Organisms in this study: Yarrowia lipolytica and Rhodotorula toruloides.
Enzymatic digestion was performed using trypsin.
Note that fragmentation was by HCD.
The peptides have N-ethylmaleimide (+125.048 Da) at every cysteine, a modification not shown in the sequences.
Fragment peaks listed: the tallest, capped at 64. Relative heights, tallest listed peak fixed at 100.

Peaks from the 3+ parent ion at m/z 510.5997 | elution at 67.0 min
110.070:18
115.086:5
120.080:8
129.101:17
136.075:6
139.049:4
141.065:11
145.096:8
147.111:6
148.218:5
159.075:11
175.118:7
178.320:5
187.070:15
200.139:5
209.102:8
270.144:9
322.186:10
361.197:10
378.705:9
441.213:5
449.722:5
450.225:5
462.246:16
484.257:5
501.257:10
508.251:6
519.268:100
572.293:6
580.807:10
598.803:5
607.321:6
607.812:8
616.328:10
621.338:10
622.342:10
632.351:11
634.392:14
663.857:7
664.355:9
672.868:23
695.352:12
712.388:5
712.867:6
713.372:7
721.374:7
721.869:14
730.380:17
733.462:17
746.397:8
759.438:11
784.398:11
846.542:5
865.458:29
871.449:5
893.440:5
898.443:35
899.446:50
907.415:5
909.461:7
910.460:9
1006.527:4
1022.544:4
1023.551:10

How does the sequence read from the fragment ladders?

The precursor has m/z 510.5997 and charge 3+, which gives a neutral mass of 1528.777 Da.

Here is the y series, read from the C-terminus and starting from water plus a proton (19.018):
y1 175.118: +156.100 = R
y2 361.197: +186.079 = W
y3 462.246: +101.049 = T
y4 519.268: +57.022 = G
y5 632.351: +113.083 = L/I
y6 746.397: +114.046 = N
y7 909.461: +163.064 = Y
y8 1022.544: +113.083 = L/I
From the end of the y ladder to the whole peptide (MH+): 507.24 = a gap of unknown composition

b-ion ladder, read starting at the N-terminus, from a single proton (1.007):
b ion 187.070: +186.063 = a gap, perhaps W, or A + D, or E + G
b ion 508.251: +321.181 = a gap of unknown composition
b ion 621.338: +113.087 = L/I
b ion 784.398: +163.060 = Y
b ion 898.443: +114.045 = N

These singly charged ions give only part of the sequence: [gap 186.063][gap 321.181]LYNLGTWR. Each L may be isoleucine.

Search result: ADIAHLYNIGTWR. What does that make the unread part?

- AD: calculated 186.064, observed 186.063
- IAH: calculated 321.180, observed 321.181
Total: 1528.779 Da calculated, 1528.777 Da from the precursor.

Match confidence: 99%
Fragment annotation: 110.070: Imm-H; 136.075: Imm-Y; 159.075: a2; 175.118: y1; 187.070: b2; 209.102: int AH; 322.186: int IAH; 361.197: y2; 441.213: b8-NH3++; 449.722: b8++; 450.225: b8++ 13C; 462.246: y3; 501.257: y4-H2O; 508.251: b5; 519.268: y4; 621.338: b6; 632.351: y5; 663.857: y11-NH3++; 664.355: y11-NH3++ 13C; 721.374: y12-NH3++; 746.397: y6; 784.398: b7; 898.443: b8; 909.461: y7; 1022.544: y8